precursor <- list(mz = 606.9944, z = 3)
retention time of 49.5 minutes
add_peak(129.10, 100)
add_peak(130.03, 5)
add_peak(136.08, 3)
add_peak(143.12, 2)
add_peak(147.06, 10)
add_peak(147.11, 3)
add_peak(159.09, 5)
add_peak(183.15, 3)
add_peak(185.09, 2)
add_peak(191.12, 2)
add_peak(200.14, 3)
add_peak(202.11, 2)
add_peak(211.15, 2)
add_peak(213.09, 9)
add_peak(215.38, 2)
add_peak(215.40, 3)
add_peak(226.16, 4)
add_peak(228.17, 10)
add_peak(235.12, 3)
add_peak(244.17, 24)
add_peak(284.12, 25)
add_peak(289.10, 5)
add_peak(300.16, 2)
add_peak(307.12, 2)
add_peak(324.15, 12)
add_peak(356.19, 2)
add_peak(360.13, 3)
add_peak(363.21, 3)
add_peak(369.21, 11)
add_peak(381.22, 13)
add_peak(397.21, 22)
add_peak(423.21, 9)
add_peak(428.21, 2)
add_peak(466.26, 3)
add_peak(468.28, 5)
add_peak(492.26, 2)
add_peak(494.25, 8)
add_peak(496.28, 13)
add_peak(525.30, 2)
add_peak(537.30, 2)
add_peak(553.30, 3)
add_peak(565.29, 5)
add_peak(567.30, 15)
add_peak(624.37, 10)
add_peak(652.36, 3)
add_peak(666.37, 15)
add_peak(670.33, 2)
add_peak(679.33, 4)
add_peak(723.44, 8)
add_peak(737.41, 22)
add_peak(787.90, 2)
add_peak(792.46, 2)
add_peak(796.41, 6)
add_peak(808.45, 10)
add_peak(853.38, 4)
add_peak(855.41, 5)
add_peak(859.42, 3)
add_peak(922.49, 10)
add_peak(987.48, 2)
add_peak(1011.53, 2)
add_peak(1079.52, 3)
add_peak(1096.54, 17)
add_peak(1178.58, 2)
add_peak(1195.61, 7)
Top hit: VKPDALVC(pam)NAAVWHPK
Est. probability: 75%
Runners-up: none in contention
Neutral mass: 1817.961 Da
Matched peaks:
add_peak(129.10, 100) y1-H2O
add_peak(130.03, 5) ?
add_peak(136.08, 3) ?
add_peak(143.12, 2) ?
add_peak(147.06, 10) ?
add_peak(147.11, 3) y1
add_peak(159.09, 5) immonium W
add_peak(183.15, 3) ?
add_peak(185.09, 2) PD-CO internal
add_peak(191.12, 2) y3²⁺
add_peak(200.14, 3) ?
add_peak(202.11, 2) ?
add_peak(211.15, 2) b2-NH3
add_peak(213.09, 9) PD internal
add_peak(215.38, 2) ?
add_peak(215.40, 3) ?
add_peak(226.16, 4) y2-H2O
add_peak(228.17, 10) b2
add_peak(235.12, 3) HP internal
add_peak(244.17, 24) y2
add_peak(284.12, 25) PDA internal
add_peak(289.10, 5) C(pam)N internal
add_peak(300.16, 2) DAL internal
add_peak(307.12, 2) ?
add_peak(324.15, 12) WH internal
add_peak(356.19, 2) NAAV internal
add_peak(360.13, 3) C(pam)NA internal
add_peak(363.21, 3) y3-H2O
add_peak(369.21, 11) ?
add_peak(381.22, 13) y3
add_peak(397.21, 22) PDAL internal
add_peak(423.21, 9) VWH internal
add_peak(428.21, 2) ?
add_peak(466.26, 3) ?
add_peak(468.28, 5) ?
add_peak(492.26, 2) ?
add_peak(494.25, 8) AVWH internal
add_peak(496.28, 13) PDALV internal
add_peak(525.30, 2) ?
add_peak(537.30, 2) ?
add_peak(553.30, 3) ?
add_peak(565.29, 5) ?
add_peak(567.30, 15) y4
add_peak(624.37, 10) b6
add_peak(652.36, 3) ?
add_peak(666.37, 15) y5
add_peak(670.33, 2) PDALVC(pam) internal
add_peak(679.33, 4) ?
add_peak(723.44, 8) b7
add_peak(737.41, 22) y6
add_peak(787.90, 2) ?
add_peak(792.46, 2) ?
add_peak(796.41, 6) y14²⁺
add_peak(808.45, 10) y7
add_peak(853.38, 4) ?
add_peak(855.41, 5) ?
add_peak(859.42, 3) ?
add_peak(922.49, 10) y8
add_peak(987.48, 2) ?
add_peak(1011.53, 2) b9
add_peak(1079.52, 3) y9-NH3
add_peak(1096.54, 17) y9
add_peak(1178.58, 2) y10-NH3
add_peak(1195.61, 7) y10

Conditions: Sample source (organism): Ectocarpus siliculosus. The study surveys histone post-translational modifications in the brown alga Ectocarpus by mass spectrometry of gel-purified histones. It combines this census with ChIP-seq and RNA-seq of sporophyte and gametophyte generations to relate histone marks to generation-biased gene expression. The deposited runs are identification runs. Experimental condition: strain: Ec32; material: histones from isolated nuclei; extract: acid-extracted histones, SDS-PAGE gel band, protease digest. Protease for the digest: trypsin. Fragment spectra were generated by HCD and measured on Q Exactive HF-X.